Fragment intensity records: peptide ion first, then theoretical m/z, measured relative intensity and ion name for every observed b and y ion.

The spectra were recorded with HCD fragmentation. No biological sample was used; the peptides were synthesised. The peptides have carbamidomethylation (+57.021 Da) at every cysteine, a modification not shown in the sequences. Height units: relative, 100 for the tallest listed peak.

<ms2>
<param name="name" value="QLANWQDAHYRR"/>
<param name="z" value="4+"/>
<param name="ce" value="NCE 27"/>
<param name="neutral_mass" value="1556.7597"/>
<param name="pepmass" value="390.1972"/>
<m_z>175.119 234.798 242.150 313.187 316.175 351.693 377.853 409.207 427.230 473.236 494.283 566.276 623.297 658.816</m_z>
<RelativeIntensity>17 2 6 5 7 52 1 100 6 42 2 13 6 2</RelativeIntensity>
<ann>"y1" "y5^3" "b2" "b3" "y4^2" "y5^2" "y8^3" "y6^2" "b4" "y7^2" "y3" "y8^2" "y9^2" "y10^2"</ann>
</ms2>

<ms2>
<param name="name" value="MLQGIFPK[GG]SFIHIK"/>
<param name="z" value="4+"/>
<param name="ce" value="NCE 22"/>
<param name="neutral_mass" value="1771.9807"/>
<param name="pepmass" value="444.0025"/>
<m_z>147.113 245.132 260.197 361.882 372.724 373.190 397.256 410.905 430.212 493.793 510.293 542.319 543.296 547.987 615.853 657.408 690.364 700.906 744.440 764.935</m_z>
<RelativeIntensity>2 4 2 28 1 2 3 18 11 4 5 100 27 9 22 1 2 10 3 1</RelativeIntensity>
<ann>"y1" "b2" "y2" "y8^3" "y6^2" "b3" "y3" "y9^3" "b4" "y7^2" "y12^3" "y8^2" "b5" "y13^3" "y9^2" "y5" "b6" "y11^2" "y6" "y12^2"</ann>
</ms2>

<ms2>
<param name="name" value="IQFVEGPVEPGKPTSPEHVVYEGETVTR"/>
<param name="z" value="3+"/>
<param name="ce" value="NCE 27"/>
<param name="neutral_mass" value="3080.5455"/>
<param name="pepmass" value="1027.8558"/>
<m_z>242.150 389.218 476.283 488.287 617.329 645.328 662.347 674.351 758.376 791.389 870.472 900.942 954.453 965.489 999.515 1015.023 1042.026 1053.521 1064.557 1106.548 1152.589 1153.589 1204.608 1233.119 1289.648 1297.640 1347.174 1420.709 1515.744 1800.876</m_z>
<RelativeIntensity>100 76 10 24 19 10 19 14 14 10 10 29 24 14 19 10 95 43 5 14 14 10 33 57 19 38 10 19 5 10</RelativeIntensity>
<ann>"b2" "b3" "y4" "b4" "b5" "y11^2" "y6" "b6" "y13^2" "y7" "b8" "y16^2" "y8" "b18^2" "b9" "b19^2" "y19^2" "y9" "b20^2" "y20^2" "y10" "b11" "y22^2" "y23^2" "y11" "y24^2" "y25^2" "y26^2" "y13" "y16"</ann>
</ms2>

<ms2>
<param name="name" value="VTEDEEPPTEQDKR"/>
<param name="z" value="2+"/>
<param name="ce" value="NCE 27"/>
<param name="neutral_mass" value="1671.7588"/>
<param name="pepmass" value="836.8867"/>
<m_z>175.119 201.123 303.214 445.193 485.751 546.299 574.235 614.794 672.307 703.278 736.829 787.352 873.442 970.495 1099.538 1228.580 1343.607 1472.650</m_z>
<RelativeIntensity>4 4 17 7 24 4 9 7 9 17 11 13 9 100 11 4 4 4</RelativeIntensity>
<ann>"y1" "b2" "y2" "b4" "y8^2" "y4" "b5" "y10^2" "y11^2" "b6" "y12^2" "y13^2" "y7" "y8" "y9" "y10" "y11" "y12"</ann>
</ms2>

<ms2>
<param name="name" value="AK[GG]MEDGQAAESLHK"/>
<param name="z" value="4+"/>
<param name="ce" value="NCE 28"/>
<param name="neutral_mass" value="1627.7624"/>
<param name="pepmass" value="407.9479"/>
<m_z>147.113 242.648 284.172 287.636 307.169 314.182 342.687 345.150 373.661 378.206 397.256 437.690 439.203 442.235 445.223 470.746 473.208 484.288 519.916 528.259 574.265 592.781 613.330 658.301 684.367 689.292 746.314 755.405 874.372 883.463 940.485 1055.512</m_z>
<RelativeIntensity>24 7 37 4 8 41 27 10 3 40 11 6 5 5 37 20 4 60 4 31 9 16 94 9 100 8 7 85 8 4 7 8</RelativeIntensity>
<ann>"y1" "y4^2" "y2" "b4^2" "y5^2" "b2" "y6^2" "b5^2" "b6^2" "y7^2" "y3" "b7^2" "y12^3" "y8^2" "b3" "y9^2" "b8^2" "y4" "y13^3" "y10^2" "b4" "y11^2" "y5" "y12^2" "y6" "b5" "b6" "y7" "b7" "y8" "y9" "y10"</ann>
</ms2>

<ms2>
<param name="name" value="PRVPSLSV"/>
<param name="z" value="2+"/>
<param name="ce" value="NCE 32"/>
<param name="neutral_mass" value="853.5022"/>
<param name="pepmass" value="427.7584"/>
<m_z>118.086 205.118 225.645 254.161 269.161 325.703 353.230 369.219 405.234 450.282 502.287 537.314 650.398 737.430 757.457</m_z>
<RelativeIntensity>51 90 2 21 9 3 17 12 1 2 3 92 100 37 3</RelativeIntensity>
<ann>"y1" "y2" "b4^2" "b2" "b5^2" "b6^2" "b3" "b7^2" "y4" "b4" "y5" "b5" "b6" "b7" "y7"</ann>
</ms2>

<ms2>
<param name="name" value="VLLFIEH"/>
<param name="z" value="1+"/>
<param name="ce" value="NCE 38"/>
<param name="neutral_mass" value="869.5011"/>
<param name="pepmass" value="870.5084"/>
<m_z>156.077 213.160 285.119 326.244 398.203 473.312</m_z>
<RelativeIntensity>59 100 19 44 7 5</RelativeIntensity>
<ann>"y1" "b2" "y2" "b3" "y3" "b4"</ann>
</ms2>

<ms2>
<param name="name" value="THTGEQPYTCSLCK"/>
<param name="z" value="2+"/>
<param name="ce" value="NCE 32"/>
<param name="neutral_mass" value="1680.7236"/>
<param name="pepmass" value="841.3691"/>
<m_z>147.113 239.114 307.143 340.162 397.183 420.228 507.260 526.226 654.284 667.290 722.316 768.338 790.845 914.400 931.401 1028.454 1156.513 1262.511 1285.555 1342.577 1375.595 1443.624</m_z>
<RelativeIntensity>5 100 30 22 3 6 10 11 23 16 3 17 10 4 4 57 5 3 4 22 1 38</RelativeIntensity>
<ann>"y1" "b2" "y2" "b3" "b4" "y3" "y4" "b5" "b6" "y5" "y12^2" "y6" "y13^2" "b8" "y7" "y8" "y9" "b11" "y10" "y11" "b12" "y12"</ann>
</ms2>

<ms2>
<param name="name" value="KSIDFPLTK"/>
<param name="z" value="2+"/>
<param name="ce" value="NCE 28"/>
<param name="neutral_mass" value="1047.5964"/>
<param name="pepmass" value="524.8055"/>
<m_z>147.113 216.134 248.160 329.218 344.687 361.245 444.245 451.753 458.297 591.314 605.366 688.366 720.393 801.451 833.477 902.498 920.509</m_z>
<RelativeIntensity>16 9 23 3 4 3 16 1 27 12 32 2 24 16 35 21 100</RelativeIntensity>
<ann>"y1" "b2" "y2" "b3" "b6^2" "y3" "b4" "b8^2" "y4" "b5" "y5" "b6" "y6" "b7" "y7" "b8" "y8"</ann>
</ms2>

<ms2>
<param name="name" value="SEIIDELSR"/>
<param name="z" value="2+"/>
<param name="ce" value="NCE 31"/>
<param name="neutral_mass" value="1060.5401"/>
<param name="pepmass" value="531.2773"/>
<m_z>175.119 217.082 262.151 330.166 366.698 375.235 443.250 504.278 619.305 732.389 845.473</m_z>
<RelativeIntensity>4 81 5 25 2 7 2 23 86 100 65</RelativeIntensity>
<ann>"y1" "b2" "y2" "b3" "y6^2" "y3" "b4" "y4" "y5" "y6" "y7"</ann>
</ms2>

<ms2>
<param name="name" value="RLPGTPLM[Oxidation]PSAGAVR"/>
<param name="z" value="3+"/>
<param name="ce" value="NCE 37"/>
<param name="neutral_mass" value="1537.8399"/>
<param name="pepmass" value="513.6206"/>
<m_z>175.119 270.192 311.687 329.188 402.246 424.267 473.283 525.314 560.315 657.368 735.451 804.403 882.487</m_z>
<RelativeIntensity>11 5 8 8 8 3 14 53 17 100 34 5 4</RelativeIntensity>
<ann>"y1" "b2" "b6^2" "y7^2" "y4" "b4" "y5" "b5" "y6" "y7" "b7" "y8" "b8"</ann>
</ms2>

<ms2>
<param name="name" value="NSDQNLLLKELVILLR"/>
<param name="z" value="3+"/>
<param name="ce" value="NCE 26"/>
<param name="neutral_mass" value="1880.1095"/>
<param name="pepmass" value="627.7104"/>
<m_z>175.119 202.082 257.689 288.203 307.223 317.109 401.287 445.168 492.334 514.371 548.876 559.211 578.304 605.418 613.440 634.846 661.960 672.295 684.380 718.982 726.524 783.011 785.379 840.525 855.566 884.041 898.463 983.661 1096.745 1155.600 1209.829</m_z>
<RelativeIntensity>5 23 2 8 3 2 20 3 17 49 10 1 13 14 52 7 9 3 3 21 17 33 3 100 22 48 4 8 4 7 2</RelativeIntensity>
<ann>"y1" "b2" "y4^2" "y2" "y5^2" "b3" "y3" "b4" "y8^2" "y4" "y9^2" "b5" "b10^2" "y10^2" "y5" "b11^2" "y11^2" "b6" "b12^2" "y12^2" "y6" "y13^2" "b7" "y14^2" "y7" "y15^2" "b8" "y8" "y9" "b10" "y10"</ann>
</ms2>

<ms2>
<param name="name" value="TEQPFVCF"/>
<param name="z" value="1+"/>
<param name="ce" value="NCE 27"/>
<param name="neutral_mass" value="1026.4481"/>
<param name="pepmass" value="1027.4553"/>
<m_z>231.098 326.117 359.156 425.185 456.209 572.254 603.277 669.307 702.346 797.365 862.376</m_z>
<RelativeIntensity>8 23 25 13 6 2 19 100 35 7 10</RelativeIntensity>
<ann>"b2" "y2" "b3" "y3" "b4" "y4" "b5" "y5" "b6" "y6" "b7"</ann>
</ms2>

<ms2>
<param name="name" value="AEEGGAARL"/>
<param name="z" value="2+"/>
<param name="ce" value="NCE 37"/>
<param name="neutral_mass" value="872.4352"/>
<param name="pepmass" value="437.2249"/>
<m_z>132.102 201.087 215.642 244.153 272.664 288.203 330.130 359.240 430.277 487.299 544.320 673.363 802.405</m_z>
<RelativeIntensity>6 54 5 3 2 11 1 38 18 30 100 87 6</RelativeIntensity>
<ann>"y1" "b2" "y4^2" "y5^2" "y6^2" "y2" "b3" "y3" "y4" "y5" "y6" "y7" "y8"</ann>
</ms2>